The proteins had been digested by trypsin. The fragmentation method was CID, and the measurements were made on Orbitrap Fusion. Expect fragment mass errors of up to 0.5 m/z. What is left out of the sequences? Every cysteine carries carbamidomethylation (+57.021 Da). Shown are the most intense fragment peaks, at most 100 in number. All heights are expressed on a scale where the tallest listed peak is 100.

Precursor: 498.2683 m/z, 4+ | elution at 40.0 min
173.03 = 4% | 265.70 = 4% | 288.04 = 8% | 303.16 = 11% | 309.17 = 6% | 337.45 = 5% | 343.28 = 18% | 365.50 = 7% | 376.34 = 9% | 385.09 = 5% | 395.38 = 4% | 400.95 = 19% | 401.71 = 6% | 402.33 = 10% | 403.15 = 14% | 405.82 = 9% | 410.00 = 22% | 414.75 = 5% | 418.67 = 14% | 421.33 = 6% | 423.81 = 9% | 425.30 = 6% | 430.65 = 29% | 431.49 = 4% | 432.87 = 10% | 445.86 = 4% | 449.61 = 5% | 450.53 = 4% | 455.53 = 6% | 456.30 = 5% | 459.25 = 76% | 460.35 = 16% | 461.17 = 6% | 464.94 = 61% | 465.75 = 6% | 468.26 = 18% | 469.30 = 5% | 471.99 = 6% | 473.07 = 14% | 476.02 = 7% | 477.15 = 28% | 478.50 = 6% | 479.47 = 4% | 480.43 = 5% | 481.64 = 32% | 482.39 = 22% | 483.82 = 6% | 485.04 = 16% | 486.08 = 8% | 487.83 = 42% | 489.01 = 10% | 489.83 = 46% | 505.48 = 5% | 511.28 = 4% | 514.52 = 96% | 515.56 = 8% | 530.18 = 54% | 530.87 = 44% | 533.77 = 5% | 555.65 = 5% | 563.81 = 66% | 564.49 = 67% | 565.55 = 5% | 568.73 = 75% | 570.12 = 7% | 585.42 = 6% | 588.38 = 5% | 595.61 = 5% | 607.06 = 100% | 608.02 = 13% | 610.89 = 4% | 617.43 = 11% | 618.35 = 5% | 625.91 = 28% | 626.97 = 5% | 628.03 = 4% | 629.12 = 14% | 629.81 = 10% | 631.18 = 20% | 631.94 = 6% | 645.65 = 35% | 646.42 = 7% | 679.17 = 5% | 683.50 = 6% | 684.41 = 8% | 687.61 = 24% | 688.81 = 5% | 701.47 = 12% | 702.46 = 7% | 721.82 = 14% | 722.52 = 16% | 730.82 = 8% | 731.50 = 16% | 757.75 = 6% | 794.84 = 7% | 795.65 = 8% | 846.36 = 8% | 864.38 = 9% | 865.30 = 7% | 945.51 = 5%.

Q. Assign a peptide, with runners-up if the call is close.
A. DGDDGKLYVVQARPETVK
Probability correct: 0.99

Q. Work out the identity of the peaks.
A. 607.06 y16^3+, 514.52 y9^2+, 568.73 y15^3+, 563.81 y10^2+, 464.94 y8^2+, 530.18 y14^3+, 645.65 y11^2+, 625.91 y17^3+, 631.18 b12^2+, 400.95 y7^2+, 403.15 b4, 432.87 b8^2+, 864.38 b8, 376.34 y10^3+, 288.04 b3, 173.03 b2

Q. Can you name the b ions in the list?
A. b2, b3, b4, b8 and b12.

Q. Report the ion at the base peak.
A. It is y16^3+ at m/z 607.06: the last 16 residues (DDGKLYVVQARPETVK), charge 3+.